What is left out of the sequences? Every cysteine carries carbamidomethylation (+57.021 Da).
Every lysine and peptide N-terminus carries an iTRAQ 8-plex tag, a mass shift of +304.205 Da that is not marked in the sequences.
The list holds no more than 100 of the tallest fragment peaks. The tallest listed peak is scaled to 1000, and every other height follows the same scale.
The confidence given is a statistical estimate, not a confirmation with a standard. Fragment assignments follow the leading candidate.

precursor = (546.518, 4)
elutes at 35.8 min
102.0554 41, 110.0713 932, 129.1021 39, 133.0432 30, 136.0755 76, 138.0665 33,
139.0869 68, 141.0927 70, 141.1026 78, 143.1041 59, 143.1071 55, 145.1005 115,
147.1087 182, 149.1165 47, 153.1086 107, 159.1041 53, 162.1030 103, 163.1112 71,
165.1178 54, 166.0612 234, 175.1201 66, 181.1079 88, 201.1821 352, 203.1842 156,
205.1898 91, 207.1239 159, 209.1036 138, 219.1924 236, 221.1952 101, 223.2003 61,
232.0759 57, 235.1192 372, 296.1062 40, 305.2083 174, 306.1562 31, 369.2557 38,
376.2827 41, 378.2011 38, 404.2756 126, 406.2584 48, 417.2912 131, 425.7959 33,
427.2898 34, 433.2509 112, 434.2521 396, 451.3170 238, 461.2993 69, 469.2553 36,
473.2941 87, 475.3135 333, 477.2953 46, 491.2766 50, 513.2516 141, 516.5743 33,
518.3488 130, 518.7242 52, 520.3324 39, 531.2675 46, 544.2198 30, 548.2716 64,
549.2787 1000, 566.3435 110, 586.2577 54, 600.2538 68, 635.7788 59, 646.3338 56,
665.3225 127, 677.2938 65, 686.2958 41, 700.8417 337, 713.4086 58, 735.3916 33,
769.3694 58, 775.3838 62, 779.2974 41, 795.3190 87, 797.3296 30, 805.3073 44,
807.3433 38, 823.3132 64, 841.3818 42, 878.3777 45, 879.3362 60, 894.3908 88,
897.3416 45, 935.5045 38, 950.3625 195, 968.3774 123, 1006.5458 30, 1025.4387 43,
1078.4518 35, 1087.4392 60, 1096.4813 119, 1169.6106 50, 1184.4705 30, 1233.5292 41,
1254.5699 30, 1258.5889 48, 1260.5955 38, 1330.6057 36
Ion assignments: nothing assigned
Plausible peptides: no peptide assigned
Observed mass: 2182.043 Da

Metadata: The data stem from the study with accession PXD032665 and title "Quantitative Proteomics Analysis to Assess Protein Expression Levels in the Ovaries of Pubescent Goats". Source species: Capra hircus. Conditions of this sample: strain: Anhui white goat; material: ovary; itraq mix: prepubertal and pubertal ovaries. The digestion used trypsin. The peptides were measured on Q Exactive HF.